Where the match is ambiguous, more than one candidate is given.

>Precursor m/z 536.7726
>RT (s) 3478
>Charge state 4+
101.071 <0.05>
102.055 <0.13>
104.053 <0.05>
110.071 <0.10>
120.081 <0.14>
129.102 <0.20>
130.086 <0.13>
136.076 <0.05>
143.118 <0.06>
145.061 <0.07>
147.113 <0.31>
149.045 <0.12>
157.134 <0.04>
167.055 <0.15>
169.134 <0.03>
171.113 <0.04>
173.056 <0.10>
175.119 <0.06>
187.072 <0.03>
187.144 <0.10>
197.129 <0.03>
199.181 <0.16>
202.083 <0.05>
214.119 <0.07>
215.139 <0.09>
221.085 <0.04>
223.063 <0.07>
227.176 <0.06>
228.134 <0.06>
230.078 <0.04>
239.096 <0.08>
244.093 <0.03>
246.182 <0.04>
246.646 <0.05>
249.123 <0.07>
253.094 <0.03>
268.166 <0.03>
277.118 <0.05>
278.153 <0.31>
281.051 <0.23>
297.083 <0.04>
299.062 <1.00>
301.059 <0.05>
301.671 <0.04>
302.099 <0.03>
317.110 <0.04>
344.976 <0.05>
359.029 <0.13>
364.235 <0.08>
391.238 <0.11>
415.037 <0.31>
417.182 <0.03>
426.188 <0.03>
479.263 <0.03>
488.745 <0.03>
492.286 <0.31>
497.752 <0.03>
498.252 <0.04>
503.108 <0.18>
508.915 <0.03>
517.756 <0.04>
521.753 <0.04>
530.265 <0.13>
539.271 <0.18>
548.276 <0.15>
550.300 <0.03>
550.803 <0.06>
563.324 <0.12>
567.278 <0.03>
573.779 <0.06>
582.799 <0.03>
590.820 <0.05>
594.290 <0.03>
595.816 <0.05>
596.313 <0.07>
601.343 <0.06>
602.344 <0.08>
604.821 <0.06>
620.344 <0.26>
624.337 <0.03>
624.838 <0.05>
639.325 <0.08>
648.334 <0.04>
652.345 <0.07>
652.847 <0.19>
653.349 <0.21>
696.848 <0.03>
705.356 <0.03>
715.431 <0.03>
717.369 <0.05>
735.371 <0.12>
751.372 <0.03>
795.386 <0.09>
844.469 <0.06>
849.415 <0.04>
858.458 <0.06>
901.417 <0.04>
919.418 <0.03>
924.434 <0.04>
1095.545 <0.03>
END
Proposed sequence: LIHDDKGNTTISNDGATIMK
ID confidence: very high, 99%
Theoretical neutral mass: 2143.0579 Da; Mass error: +1.6 ppm; Intensity explained: 38%; Bond coverage: 15 of 19; Measured neutral mass: 2143.061 Da
Peak labels:
104.053,imm M
110.071,imm H
129.102,y(1)-H2O
130.086,y(1)-NH3
147.113,y(1)
199.181,a(2)
227.176,b(2)
244.093,internal-DGA
246.646,y(4)²⁺
278.153,y(2)
301.671,y(6)-H2O²⁺
317.110,internal-SND
364.235,b(3)
391.238,y(3)
479.263,b(4)
488.745,b(9)-H2O²⁺
492.286,y(4)
497.752,b(9)²⁺
498.252,b(9)²⁺ M+1
508.915,b(14)³⁺
539.271,b(10)-H2O²⁺
548.276,b(10)²⁺
563.324,y(5)
567.278,y(11)-NH3²⁺
594.290,b(5)
595.816,b(11)-H2O²⁺
604.821,b(11)²⁺
620.344,y(6)
639.325,b(12)-H2O²⁺
648.334,b(12)²⁺
696.848,b(13)-NH3²⁺
705.356,b(13)²⁺
735.371,y(7)
849.415,y(8)
919.418,y(9)-NH3
1095.545,b(10)

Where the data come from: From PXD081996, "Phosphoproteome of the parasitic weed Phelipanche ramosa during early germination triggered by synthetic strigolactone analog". The sample: organism: Phelipanche ramosa; material: seeds. Peptides were generated by digestion with trypsin. The peptide ions were fragmented by HCD; the mass spectrometer was Orbitrap Exploris 240.